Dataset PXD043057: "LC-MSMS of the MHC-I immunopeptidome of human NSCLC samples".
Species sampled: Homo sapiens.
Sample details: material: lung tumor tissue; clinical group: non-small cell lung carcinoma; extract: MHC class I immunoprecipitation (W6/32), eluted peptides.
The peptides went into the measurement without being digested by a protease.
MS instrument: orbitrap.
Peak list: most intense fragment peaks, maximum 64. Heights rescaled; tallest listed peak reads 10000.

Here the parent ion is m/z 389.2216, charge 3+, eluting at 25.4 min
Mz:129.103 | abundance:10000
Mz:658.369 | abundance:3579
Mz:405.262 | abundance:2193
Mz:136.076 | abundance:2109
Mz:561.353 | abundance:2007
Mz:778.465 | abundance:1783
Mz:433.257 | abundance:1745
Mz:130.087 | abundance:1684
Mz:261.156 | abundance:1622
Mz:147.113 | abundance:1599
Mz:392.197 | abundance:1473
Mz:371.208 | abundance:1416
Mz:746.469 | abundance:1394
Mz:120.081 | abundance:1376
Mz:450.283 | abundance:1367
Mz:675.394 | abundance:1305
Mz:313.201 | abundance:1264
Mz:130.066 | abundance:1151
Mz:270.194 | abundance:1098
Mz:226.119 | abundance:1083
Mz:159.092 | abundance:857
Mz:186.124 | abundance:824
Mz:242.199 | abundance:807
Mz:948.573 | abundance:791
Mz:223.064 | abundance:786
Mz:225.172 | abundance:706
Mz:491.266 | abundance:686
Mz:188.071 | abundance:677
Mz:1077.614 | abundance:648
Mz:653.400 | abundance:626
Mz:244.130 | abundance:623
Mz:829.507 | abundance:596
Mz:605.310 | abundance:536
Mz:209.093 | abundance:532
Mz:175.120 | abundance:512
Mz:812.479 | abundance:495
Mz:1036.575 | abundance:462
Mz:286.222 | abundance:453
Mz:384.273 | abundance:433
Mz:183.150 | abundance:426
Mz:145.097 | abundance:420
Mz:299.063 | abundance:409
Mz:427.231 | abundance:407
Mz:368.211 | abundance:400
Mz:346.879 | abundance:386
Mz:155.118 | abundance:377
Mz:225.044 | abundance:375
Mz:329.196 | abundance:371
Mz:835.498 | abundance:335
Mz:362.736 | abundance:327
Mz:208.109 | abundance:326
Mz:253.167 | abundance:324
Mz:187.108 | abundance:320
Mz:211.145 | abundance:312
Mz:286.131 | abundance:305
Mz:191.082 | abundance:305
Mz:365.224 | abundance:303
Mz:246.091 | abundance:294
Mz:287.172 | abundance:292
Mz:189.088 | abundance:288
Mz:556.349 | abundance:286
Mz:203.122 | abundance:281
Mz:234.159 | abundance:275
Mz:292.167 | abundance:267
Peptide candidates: {"RIYKNVMNK": "firm, 99%"}
PTMs: none
Calculated monoisotopic mass: 1164.6437 Da
Mass error: -0.7 ppm
Explained intensity: 55%
Cleavages seen: 7 of 8
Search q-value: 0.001
Protein: Fatty acid CoA ligase Acsl3 (ACSL3, O95573)
Position in protein: 389-397
Identified fragments: y(1)-H2O (129.103); y(1)-NH3 (130.087); imm(Y) (136.076); y(1) (147.113); a(2) (242.199); y(2)-NH3 (244.130); b(2)-NH3 (253.167); y(2) (261.156); b(2) (270.194); b(5)-H2O++ (329.196); y(3) (392.197); a(3) (405.262); b(3) (433.257); y(4) (491.266); b(4) (561.353); y(5) (605.310); b(5)-NH3 (658.369); b(5) (675.394)